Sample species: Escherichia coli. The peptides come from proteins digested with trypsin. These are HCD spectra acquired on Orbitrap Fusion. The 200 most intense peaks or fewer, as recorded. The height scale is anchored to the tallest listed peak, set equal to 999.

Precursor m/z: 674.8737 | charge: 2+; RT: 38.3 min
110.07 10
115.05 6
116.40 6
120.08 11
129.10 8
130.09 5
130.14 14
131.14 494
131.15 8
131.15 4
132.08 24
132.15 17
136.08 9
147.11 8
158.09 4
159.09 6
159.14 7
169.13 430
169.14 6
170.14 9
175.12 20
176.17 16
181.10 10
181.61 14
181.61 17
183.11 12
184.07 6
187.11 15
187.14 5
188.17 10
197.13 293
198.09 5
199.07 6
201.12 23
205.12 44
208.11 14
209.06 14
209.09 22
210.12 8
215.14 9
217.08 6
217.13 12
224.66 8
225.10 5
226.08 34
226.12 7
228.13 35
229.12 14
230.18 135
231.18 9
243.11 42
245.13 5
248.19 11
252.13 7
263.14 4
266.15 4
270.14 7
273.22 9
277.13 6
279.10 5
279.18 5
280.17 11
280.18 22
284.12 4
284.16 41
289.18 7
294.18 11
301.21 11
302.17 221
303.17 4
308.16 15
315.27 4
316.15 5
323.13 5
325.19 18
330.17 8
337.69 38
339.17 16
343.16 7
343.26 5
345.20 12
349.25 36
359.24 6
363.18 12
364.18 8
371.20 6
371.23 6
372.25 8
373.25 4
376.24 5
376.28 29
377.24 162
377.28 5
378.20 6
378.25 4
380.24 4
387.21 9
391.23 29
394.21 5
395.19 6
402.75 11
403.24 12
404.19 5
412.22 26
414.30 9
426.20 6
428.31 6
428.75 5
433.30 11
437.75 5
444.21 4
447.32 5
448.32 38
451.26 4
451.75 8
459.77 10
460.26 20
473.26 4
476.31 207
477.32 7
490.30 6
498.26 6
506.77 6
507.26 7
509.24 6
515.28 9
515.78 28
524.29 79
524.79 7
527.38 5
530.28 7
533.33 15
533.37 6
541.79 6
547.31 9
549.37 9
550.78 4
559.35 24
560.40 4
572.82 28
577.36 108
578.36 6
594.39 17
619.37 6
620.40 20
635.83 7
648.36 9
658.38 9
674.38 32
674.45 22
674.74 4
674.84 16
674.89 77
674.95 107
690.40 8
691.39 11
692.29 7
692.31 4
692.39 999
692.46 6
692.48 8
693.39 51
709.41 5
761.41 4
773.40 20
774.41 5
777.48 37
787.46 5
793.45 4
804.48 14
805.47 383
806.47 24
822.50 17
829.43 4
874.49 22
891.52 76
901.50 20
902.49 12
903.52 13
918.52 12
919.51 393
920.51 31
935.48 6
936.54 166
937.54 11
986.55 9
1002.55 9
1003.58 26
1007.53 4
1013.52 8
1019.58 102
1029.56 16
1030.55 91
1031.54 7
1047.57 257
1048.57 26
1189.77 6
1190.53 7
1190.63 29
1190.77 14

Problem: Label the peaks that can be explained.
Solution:
ion	m/z
y2	205.12
y3	302.17
b1	377.24
b2	476.31
b3	577.36
b4	692.39
b5	805.47
b6	919.51
b7	1047.57
y2-H2O	187.11
y3-H2O	284.16
y4-H2O	412.22
b3-H2O	559.35
b5-H2O	787.46
b6-H2O	901.50
b6-NH3	902.49
b7-H2O	1029.56
b7-NH3	1030.55
a1	349.25
a2	448.32
a3	549.37
a5	777.48
a6	891.52
a7	1019.58
internal-PV-CO	169.13
internal-VT-H2O	183.11
internal-PV	197.13
internal-TD-H2O	199.07
internal-VT	201.12
internal-TD	217.08
internal-QP	226.12
internal-LN	228.13
internal-DL	229.12
internal-NQ	243.11
internal-VTD	316.15
internal-QPV	325.19
internal-TDL	330.17
internal-DLN	343.16
immonium F	120.08
reporter	130.14
reporter	131.14
reporter	131.15
reporter	131.15
internal-PV-CO iso1	170.14
y3 iso1	303.17
b1 iso1	378.25
b2 iso1	477.32
b3 iso1	578.36
b4 iso1	693.39
b5 iso1	806.47
b6 iso1	920.51
b7-NH3 iso1	1031.54
b7 iso1	1048.57

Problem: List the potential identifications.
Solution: [+229.1629]-FVTDLNQPVS (0.99)

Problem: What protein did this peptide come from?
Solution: Inosine-5'-monophosphate dehydrogenase (guaB, P0ADG8), residues 141 to 150.

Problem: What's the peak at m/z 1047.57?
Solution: m/z 1047.57 is identified as b7, representing the first 7 residues (FVTDLNQ), charge 1+.